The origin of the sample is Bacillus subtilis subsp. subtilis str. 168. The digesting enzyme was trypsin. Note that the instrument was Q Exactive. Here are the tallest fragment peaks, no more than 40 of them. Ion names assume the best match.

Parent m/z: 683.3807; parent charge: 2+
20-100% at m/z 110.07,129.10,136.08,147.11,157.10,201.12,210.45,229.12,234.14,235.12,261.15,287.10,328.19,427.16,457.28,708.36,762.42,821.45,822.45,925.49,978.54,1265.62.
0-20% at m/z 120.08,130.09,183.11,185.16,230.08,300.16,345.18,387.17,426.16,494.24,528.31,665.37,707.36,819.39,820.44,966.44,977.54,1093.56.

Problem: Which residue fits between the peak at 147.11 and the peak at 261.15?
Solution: That is a gap of 114.04, so it matches asparagine (N) (residue mass 114.04).

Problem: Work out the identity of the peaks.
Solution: 147.11 is y1 +K, 261.15 is y2 +N, 457.28 is y4 +PV, 528.31 is y5 +A, 665.37 is y6 +H, 762.42 is y7 +P, 925.49 is y8 +Y, 229.12 is b2 +ID, 328.19 is b3 +V, 129.10 is y1-18, 130.09 is y1-17, 820.44 is b7-18, 201.12 is a2, 235.12 is int(PH), 110.07 is imm. H, 136.08 is imm. Y

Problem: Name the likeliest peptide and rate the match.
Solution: IDVIYPHAPVNK [99%]

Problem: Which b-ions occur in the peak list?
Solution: b2 and b3.

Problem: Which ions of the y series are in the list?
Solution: y1, y2, y4, y5, y6, y7 and y8.

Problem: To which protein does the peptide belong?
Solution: Uncharacterized protein YdcI (ydcI, O31489), residues 348 to 359.

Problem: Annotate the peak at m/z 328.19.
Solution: m/z 328.19 is identified as b3, representing the first 3 residues (IDV), charge 1+.